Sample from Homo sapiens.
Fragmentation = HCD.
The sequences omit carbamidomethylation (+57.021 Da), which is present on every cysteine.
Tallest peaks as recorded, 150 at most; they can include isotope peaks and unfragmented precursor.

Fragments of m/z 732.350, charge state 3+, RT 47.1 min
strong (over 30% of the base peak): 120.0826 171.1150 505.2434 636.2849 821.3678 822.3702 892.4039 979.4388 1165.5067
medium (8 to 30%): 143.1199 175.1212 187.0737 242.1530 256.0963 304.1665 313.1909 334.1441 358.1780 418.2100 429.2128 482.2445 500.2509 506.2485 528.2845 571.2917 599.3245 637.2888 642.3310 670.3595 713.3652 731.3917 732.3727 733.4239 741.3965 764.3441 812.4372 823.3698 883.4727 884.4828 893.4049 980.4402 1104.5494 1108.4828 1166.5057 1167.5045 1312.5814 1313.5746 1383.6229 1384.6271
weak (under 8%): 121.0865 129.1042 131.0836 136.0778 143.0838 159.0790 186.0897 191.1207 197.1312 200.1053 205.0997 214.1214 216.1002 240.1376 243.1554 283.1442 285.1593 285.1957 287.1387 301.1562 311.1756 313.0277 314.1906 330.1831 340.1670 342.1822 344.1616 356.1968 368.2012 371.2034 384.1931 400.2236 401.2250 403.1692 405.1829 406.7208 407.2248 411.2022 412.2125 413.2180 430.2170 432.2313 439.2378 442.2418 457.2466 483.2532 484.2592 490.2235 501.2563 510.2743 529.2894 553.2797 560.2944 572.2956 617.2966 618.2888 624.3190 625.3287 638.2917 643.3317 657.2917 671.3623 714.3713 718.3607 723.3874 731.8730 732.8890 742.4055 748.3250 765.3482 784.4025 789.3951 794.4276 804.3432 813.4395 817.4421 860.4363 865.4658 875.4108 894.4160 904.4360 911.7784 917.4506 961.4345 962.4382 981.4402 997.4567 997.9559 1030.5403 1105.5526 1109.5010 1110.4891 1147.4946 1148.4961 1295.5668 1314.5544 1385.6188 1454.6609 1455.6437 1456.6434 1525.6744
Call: AVAASGAAAAAAFGESAGQMSNER (firm)
Mods: none
Intensity explained: 74%
Cleavages seen: 22 of 23
From protein: Protein FAM177A1 (FAM177A1, Q8N128)
Neutral mass: 2194.028 Da
Labelled peaks: 175.1212 (y1 +R); 304.1665 (y2 +E); 418.2100 (y3 +N); 505.2434 (y4 +S); 636.2849 (y5 +M); 764.3441 (y6 +Q); 821.3678 (y7 +G); 892.4039 (y8 +A); 979.4388 (y9 +S); 490.2235 (y9++); 1108.4828 (y10 +E); 1165.5067 (y11 +G); 1312.5814 (y12 +F); 1383.6229 (y13 +A); 1454.6609 (y14 +A); 171.1150 (b2 +AV); 242.1530 (b3 +A); 313.1909 (b4 +A); 400.2236 (b5 +S); 457.2466 (b6 +G); 528.2845 (b7 +A); 599.3245 (b8 +A); 670.3595 (b9 +A); 741.3965 (b10 +A); 812.4372 (b11 +A); 883.4727 (b12 +A); 1030.5403 (b13 +F); 287.1387 (y2-NH3); 804.3432 (y7-NH3); 961.4345 (y9-H2O); 1147.4946 (y11-H2O); 439.2378 (b6-H2O); 510.2743 (b7-H2O); 723.3874 (b10-H2O); 794.4276 (b11-H2O); 865.4658 (b12-H2O); 143.1199 (a2); 285.1957 (a4); 131.0836 (int AS-CO); 143.0838 (int AA); 159.0790 (int AS); 186.0897 (int GQ); 187.0737 (int GE); 200.1053 (int GAA); 205.0997 (int FG); 214.1214 (int AAA); 216.1002 (int ASG); 285.1593 (int AAAA); 334.1441 (int FGE); 344.1616 (int SAGQ); 405.1829 (int AFGE); 120.0826 (F immonium); 121.0865 (F immonium 13C); 243.1554 (b3 13C); 401.2250 (b5 13C); 506.2485 (y4 13C); 529.2894 (b7 13C); 637.2888 (y5 13C); 638.2917 (y5 13C2); 671.3623 (b9 13C); 742.4055 (b10 13C); 765.3482 (y6 13C); 813.4395 (b11 13C); 822.3702 (y7 13C); 823.3698 (y7 13C2); 884.4828 (b12 13C); 893.4049 (y8 13C); 894.4160 (y8 13C2); 962.4382 (y9-H2O 13C); 980.4402 (y9 13C); 981.4402 (y9 13C2); 1148.4961 (y11-H2O 13C); 1166.5057 (y11 13C); 1167.5045 (y11 13C2); 1313.5746 (y12 13C); 1384.6271 (y13 13C); 1385.6188 (y13 13C2)